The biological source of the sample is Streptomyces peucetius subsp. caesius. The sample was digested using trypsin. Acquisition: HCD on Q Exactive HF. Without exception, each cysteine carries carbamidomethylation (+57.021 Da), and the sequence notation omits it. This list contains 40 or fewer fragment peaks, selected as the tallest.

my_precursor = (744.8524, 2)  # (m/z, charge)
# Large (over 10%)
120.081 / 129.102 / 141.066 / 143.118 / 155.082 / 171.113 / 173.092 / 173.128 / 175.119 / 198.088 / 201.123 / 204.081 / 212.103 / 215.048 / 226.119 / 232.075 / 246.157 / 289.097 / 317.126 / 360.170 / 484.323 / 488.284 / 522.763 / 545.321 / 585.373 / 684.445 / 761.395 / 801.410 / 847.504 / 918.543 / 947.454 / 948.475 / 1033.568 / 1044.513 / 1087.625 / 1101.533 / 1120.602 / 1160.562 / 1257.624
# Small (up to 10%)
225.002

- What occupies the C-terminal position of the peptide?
  Arginine, written R.

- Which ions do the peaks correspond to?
  175.12: y1 +R
545.32: y4 +AWL
761.40: y6 +TD
947.45: y8 +GE
1044.51: y9 +P
522.76: y9++
1101.53: y10 +G
1257.62: y12 +GV
232.08: b2 +AC
289.10: b3 +G
204.08: a2
155.08: internal-GP
212.10: internal-GPG
317.13: internal-CGV

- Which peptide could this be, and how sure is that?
  #1 ACGVGPGETDAWLR [near certain, 99%]
Probably mixed in: ATGVDCVGDAKPDFPTDLEAR (3+, m/z 745.35): b2 173.09, y2 246.16, y4 488.28, y7 801.41, y8 948.48, y10 1160.56